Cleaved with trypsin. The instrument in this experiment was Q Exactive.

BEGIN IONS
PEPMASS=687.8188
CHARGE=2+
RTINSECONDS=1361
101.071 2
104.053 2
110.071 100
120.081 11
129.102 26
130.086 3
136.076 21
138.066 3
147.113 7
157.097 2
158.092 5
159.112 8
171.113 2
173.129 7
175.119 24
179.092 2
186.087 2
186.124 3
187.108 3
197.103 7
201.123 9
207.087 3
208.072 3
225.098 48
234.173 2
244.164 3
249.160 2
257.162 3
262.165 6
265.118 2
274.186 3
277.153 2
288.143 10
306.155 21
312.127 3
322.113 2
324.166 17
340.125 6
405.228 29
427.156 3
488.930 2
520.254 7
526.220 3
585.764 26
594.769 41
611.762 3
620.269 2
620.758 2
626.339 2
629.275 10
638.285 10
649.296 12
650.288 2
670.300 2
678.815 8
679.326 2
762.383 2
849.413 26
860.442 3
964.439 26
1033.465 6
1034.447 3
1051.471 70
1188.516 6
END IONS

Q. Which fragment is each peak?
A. 175.119 y1+ | 274.186 y2+ | 405.228 y3+ | 520.254 y4+ | 649.296 y5+ | 762.383 y6+ | 849.413 y7+ | 964.439 y8+ | 1051.471 y9+ | 594.769 y10++ | 638.285 y11++ | 187.108 b2+ | 324.166 b3+ | 526.220 b5+ | 158.092 y1-NH3+ | 257.162 y2-NH3+ | 1033.465 y9-H2O+ | 1034.447 y9-NH3+ | 585.764 y10-H2O++ | 629.275 y11-H2O++ | 306.155 b3-H2O+ | 159.112 a2+ | 678.815 prec-H2O++ | 173.129 internal-SI-CO | 197.103 internal-SH-CO | 201.123 internal-SI | 207.087 internal-SH-H2O | 225.098 internal-SH | 312.127 internal-SHS | 322.113 internal-HSD-H2O | 340.125 internal-HSD | 427.156 internal-SHSD | 104.053 imm(M) | 110.071 imm(H)

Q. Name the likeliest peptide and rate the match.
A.
  VSHSDSIEDMVR (prob. 0.99)